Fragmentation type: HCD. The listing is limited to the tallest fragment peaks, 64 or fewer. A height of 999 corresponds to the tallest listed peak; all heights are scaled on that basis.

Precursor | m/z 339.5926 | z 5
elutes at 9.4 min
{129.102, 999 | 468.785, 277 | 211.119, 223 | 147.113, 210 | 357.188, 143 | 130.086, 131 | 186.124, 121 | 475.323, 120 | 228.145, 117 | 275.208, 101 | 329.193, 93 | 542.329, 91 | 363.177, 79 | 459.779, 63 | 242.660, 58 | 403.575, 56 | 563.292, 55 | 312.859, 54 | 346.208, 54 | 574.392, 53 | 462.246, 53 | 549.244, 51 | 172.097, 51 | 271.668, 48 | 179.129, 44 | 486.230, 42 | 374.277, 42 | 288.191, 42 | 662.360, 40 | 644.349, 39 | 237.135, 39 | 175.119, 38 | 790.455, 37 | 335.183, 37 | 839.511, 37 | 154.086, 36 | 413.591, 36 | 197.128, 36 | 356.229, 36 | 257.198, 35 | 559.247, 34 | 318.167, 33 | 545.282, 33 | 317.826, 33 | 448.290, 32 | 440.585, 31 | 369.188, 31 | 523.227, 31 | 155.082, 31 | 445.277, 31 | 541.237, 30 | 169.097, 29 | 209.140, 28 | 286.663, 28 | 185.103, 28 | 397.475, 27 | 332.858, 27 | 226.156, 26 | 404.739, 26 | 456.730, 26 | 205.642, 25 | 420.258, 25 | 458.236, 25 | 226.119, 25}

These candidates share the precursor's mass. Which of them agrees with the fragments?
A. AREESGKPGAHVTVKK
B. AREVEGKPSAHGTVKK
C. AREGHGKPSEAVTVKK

Answer: A

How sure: 99%
Peak labels: 129.102 is y1-H2O+, 468.785 is y9++, 211.119 is b2-NH3+, 147.113 is y1+, 357.188 is b3+, 130.086 is y1-NH3+, 186.124 is int. GK, 475.323 is y4+, 228.145 is b2+, 275.208 is y2+, 329.193 is a3+, 363.177 is int. PGAH, 459.779 is y9-H2O++, 403.575 is y12+++, 563.292 is int. PGAHVT, 312.859 is y9+++, 574.392 is y5+, 462.246 is int. PGAHV, 179.129 is y3-NH3++, 486.230 is b4+, 374.277 is y3+, 237.135 is int. HV, 839.511 is y8+, 356.229 is y6++, 257.198 is y2-H2O+, 155.082 is int. PG, 209.140 is int. HV-CO, 226.156 is int. KP, 456.730 is b9++, 420.258 is y8++, 458.236 is a4+, 226.119 is int. PGA